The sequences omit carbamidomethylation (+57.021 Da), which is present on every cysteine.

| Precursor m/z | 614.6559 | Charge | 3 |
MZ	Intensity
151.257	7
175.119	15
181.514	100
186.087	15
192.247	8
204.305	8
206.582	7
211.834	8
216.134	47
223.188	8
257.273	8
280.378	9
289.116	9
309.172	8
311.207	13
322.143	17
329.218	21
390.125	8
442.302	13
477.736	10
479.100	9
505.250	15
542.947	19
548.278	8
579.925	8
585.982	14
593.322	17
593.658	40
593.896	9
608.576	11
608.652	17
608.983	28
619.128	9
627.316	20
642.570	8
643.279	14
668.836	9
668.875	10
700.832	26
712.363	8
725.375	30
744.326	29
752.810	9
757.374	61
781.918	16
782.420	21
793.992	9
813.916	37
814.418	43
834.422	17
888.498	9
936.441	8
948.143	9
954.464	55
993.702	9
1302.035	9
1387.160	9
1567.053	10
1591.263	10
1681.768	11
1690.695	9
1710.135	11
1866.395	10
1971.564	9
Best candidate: SKILM[+15.9949]GNKPLTHESDR
Est. probability: 0.99
Calculated mass: 1840.9465 Da; Precursor error: -0.4 ppm; Share of listed intensity explained: 58%; Bonds covered: 9 of 15
Peak assignments: y1 at 175.119 | b2 at 216.134 | b3-H2O at 311.207 | y5++ at 322.143 | b3 at 329.218 | b4 at 442.302 | y8++ at 477.736 | y13+++ at 505.250 | y14+++ at 542.947 | parent-CH4SO+++ at 593.322 | parent-H2O+++ at 608.652 | parent-NH3+++ at 608.983 | y11++ at 627.316 | y5 at 643.279 | y12-CH4SO++ at 668.836 | b12++ at 668.875 | y12++ at 700.832 | y13-CH4SO++ at 725.375 | y6 at 744.326 | y13++ at 757.374 | y14-CH4SO++ at 781.918 | y14-CH4SO++ 13C at 782.420 | y14++ at 813.916 | y14++ 13C at 814.418 | b15++ at 834.422 | b8 at 888.498 | y8 at 954.464

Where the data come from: This one is from Chlamydomonas reinhardtii. Digestion enzyme: trypsin. Mass spectrometer used: Orbitrap Eclipse.